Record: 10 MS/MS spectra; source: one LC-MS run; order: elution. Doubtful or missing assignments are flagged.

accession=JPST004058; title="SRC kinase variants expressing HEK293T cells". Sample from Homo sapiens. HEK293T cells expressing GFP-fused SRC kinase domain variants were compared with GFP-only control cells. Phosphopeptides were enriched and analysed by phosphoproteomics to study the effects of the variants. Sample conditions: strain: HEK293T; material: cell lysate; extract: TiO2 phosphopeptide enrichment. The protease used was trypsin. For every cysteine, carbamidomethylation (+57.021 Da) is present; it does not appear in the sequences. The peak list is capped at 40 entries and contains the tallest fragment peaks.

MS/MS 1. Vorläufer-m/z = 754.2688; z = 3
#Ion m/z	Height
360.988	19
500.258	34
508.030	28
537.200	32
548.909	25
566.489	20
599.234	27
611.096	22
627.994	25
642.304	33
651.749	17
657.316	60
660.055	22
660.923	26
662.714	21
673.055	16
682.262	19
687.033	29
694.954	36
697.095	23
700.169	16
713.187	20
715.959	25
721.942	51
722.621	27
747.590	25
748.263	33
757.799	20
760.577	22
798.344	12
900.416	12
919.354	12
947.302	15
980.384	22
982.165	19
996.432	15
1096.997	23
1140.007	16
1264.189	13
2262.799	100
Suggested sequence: no confident match

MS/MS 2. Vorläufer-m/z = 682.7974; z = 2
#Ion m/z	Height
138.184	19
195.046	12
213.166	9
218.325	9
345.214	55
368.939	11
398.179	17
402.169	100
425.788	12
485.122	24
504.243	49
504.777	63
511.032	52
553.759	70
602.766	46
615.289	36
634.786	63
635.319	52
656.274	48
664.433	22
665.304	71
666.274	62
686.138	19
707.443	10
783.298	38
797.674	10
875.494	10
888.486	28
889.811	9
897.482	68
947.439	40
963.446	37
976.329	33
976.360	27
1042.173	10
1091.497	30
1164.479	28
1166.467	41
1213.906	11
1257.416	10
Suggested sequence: TGDQQEETMPTK
ID confidence: 0.25
Assigned peaks: 345.214 is y3; 963.446 is y8; 1091.497 is y9; 402.169 is b4

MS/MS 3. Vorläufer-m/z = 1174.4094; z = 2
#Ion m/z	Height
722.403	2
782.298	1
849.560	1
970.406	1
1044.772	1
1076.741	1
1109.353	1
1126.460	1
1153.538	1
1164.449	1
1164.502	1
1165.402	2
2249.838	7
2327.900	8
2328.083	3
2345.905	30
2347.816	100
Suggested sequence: none found

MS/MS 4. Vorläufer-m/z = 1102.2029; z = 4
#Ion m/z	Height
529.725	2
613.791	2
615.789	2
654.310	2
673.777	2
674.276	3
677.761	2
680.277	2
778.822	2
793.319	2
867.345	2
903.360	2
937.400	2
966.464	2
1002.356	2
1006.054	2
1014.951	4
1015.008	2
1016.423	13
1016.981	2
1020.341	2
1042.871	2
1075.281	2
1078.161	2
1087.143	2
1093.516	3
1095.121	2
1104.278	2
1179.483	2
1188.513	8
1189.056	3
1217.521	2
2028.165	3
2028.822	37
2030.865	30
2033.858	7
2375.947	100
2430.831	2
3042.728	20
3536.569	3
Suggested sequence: unknown

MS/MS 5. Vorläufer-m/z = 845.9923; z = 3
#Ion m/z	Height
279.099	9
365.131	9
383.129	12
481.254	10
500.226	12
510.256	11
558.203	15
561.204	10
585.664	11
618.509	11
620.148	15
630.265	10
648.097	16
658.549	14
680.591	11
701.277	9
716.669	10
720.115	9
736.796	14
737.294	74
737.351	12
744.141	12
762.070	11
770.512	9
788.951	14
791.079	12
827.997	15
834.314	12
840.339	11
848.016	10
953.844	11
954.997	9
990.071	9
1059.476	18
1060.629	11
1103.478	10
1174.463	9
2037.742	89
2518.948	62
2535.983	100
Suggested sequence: GNNNVMSNY(+79.97)EAY(+79.97)KPSTGAMGDR
ID confidence: 0.30
Lower-ranked matches: GNNNVMSNYEAY(+79.97)KPS(+79.97)TGAMGDR (prob. 0.10); GNNNVMSNYEAY(+79.97)KPST(+79.97)GAMGDR (prob. 0.10)
Assigned peaks, assuming the first: 510.256 is y10(2+); 953.844 is y16(2+); 2037.742 is y17; 630.265 is b6; 1174.463 is y20-NH3(2+); 383.129 is b4-NH3; 2535.983 is precursor

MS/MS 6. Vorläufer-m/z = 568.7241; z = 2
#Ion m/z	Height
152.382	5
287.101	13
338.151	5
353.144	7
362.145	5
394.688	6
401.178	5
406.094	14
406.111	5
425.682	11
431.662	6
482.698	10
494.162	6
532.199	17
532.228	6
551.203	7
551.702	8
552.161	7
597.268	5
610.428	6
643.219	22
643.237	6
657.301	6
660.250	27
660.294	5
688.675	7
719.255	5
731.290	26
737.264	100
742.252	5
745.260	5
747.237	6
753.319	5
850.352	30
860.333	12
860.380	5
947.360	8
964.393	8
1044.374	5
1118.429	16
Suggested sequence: unidentified

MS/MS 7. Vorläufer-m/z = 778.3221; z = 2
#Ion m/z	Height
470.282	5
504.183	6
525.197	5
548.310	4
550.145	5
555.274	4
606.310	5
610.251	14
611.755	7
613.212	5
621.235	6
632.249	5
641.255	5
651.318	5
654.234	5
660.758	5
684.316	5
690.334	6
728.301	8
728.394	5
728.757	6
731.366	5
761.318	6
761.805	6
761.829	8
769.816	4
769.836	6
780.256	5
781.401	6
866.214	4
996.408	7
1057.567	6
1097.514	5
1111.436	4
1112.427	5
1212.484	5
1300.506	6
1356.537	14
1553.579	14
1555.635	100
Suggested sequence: AQGSTDY(+79.97)FLSSGDK
ID confidence: 0.90
Modifications: phosphorylation on Y7
Molecular formula: C63H95N16O28P
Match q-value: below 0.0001
Protein match: Phytanoyl-CoA dioxygenase domain-containing protein 1 (PHYHD1, Q5SRE7)
Assigned peaks: 606.310 is y6; 996.408 is y8; 1111.436 is y9; 1212.484 is y10; 1356.537 is y12; 641.255 is y11-H2O(2+); 1555.635 is precursor

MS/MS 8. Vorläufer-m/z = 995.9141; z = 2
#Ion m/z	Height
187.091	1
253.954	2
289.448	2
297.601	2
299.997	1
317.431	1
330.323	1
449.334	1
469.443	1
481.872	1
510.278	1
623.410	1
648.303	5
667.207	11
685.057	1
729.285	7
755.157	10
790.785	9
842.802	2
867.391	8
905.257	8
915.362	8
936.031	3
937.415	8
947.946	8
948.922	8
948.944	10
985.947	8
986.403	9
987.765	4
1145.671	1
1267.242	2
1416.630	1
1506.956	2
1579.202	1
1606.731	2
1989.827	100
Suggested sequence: no reliable match

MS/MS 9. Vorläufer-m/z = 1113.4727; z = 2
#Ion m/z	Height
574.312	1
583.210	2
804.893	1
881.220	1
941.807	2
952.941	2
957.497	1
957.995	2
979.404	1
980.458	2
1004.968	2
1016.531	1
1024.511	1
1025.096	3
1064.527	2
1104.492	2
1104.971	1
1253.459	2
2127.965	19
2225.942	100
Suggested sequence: unknown

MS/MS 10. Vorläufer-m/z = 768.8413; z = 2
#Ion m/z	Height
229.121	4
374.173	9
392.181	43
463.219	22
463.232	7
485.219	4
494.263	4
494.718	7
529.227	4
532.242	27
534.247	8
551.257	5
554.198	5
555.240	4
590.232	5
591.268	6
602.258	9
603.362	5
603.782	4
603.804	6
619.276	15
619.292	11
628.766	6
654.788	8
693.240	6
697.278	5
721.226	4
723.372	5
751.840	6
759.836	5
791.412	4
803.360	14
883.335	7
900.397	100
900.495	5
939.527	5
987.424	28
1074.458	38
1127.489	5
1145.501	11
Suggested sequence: no reliable match